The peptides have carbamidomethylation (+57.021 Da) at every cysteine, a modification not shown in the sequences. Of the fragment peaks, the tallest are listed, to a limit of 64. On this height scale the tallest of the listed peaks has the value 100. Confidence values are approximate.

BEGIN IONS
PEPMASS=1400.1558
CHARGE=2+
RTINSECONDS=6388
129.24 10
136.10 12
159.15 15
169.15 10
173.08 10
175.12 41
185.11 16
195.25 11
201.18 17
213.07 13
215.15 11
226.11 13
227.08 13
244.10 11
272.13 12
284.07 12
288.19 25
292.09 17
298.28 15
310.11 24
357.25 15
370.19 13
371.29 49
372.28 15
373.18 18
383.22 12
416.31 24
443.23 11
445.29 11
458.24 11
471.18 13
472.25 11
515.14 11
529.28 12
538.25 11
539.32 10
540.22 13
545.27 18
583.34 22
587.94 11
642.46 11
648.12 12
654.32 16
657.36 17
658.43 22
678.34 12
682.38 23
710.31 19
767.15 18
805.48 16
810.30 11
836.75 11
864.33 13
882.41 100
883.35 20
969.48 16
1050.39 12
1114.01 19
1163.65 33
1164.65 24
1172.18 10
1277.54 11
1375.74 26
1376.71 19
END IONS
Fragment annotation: 175.12 [y1], 201.18 [a2], 288.19 [y2], 416.31 [y3], 458.24 [b4], 545.27 [y4 or a5], 658.43 [y5], 682.38 [a6], 710.31 [b6], 805.48 [y6], 864.33 [b8-H2O], 882.41 [b8], 883.35 [b8 isotope], 1050.39 [b10], 1163.65 [y9], 1164.65 [y9 isotope], 1277.54 [b12], 1375.74 [y11], 1376.71 [y11 isotope]
Top candidate: DLNDDHGDPANIFPDQMVFLEQLR (99%)
Modifications: none | Mass error: +0.0 ppm | Backbone bonds with an ion: 12 of 23 | Protein: Putative Rieske 2Fe-2S iron-sulfur protein MSMEG_6410/MSMEI_6242 (MSMEG_6410, A0R635) | Location: 236-259 | Taxon: Mycolicibacterium smegmatis | Residues the ladder does not order: D1-D4, D5-H6, G7-D8, P9-A10, N11-I12, P14-D15, Q16-V18, L20-E21

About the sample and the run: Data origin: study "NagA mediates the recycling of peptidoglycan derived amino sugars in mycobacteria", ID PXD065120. Sample: Mycolicibacterium smegmatis. Recorded for this sample: material: whole cells; medium: Middlebrook 7H9; time: mid-exponential phase (OD600 0.8); genotype: wild type. Proteolytic enzyme: trypsin. The experiment used Orbitrap Fusion as its mass spectrometer. Fragments were measured at unit resolution, so match them within 0.5 m/z.